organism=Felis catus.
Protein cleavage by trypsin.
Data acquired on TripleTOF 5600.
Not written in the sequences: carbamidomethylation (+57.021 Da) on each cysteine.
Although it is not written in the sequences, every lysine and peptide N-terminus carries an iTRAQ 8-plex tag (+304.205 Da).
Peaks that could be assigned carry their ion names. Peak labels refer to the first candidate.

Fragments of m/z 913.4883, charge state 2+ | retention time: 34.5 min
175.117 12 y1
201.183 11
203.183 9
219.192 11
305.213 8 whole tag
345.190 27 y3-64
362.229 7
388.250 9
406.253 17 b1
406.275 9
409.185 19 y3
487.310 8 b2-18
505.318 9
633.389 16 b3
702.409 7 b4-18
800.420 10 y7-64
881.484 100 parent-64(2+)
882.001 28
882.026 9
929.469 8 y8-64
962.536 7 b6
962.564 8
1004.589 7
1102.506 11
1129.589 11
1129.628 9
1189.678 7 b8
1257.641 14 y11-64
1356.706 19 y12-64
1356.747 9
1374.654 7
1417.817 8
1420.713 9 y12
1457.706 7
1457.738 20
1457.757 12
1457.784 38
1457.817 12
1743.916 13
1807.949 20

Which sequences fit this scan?
1. TVQSLEINLDSM[+15.9949]R	99%

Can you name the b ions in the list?
b1, b3, b6 and b8.

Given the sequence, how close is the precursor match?
Against the calculated m/z of 913.4852, the error is +3.4 ppm.

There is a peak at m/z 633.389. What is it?
The peak at m/z 633.389 is assigned to b3, which represents the first 3 residues (TVQ), charge 1+.

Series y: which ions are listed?
y1, y3 and y12.